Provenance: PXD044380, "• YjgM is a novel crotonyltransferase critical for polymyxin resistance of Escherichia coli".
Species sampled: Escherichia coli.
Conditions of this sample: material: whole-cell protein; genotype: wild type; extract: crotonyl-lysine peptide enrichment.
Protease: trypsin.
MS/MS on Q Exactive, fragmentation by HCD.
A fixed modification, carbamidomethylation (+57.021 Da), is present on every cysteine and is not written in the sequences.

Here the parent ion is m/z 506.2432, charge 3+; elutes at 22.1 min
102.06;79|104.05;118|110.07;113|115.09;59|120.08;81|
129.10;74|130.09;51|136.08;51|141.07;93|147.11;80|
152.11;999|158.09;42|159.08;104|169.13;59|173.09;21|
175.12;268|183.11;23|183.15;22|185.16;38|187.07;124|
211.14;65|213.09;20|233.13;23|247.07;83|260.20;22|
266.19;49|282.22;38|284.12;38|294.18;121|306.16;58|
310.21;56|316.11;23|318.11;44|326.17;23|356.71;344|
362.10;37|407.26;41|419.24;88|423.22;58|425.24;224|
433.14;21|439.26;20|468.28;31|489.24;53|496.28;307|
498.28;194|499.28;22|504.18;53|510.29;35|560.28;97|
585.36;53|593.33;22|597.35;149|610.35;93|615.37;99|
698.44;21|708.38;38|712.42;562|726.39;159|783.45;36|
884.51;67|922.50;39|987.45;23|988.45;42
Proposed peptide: ADMDAETAPK[Crotonyl]LMR
Assignment confidence: 0.99
Alternatives: -
Mods: crotonylation on K10 | Error: +1.1 ppm | Cleavages seen: 11 of 12 | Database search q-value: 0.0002 | Protein: Probable transcriptional regulatory protein YebC (yebC, P67176) | Location: 206-218 | Residues whose order the peaks leave open: A1-D2
Identified fragments: 102.06 (Imm-E); 104.05 (Imm-M); 158.09 (y1-NH3); 159.08 (a2); 175.12 (y1); 187.07 (b2); 306.16 (y2); 316.11 (internal-DAE); 318.11 (b3); 356.71 (y5^2); 362.10 (internal-DMD); 407.26 (internal-PK[Crotonyl]L); 419.24 (y3); 433.14 (b4); 504.18 (b5); 615.37 (y4); 712.42 (y5); 783.45 (y6); 884.51 (y7)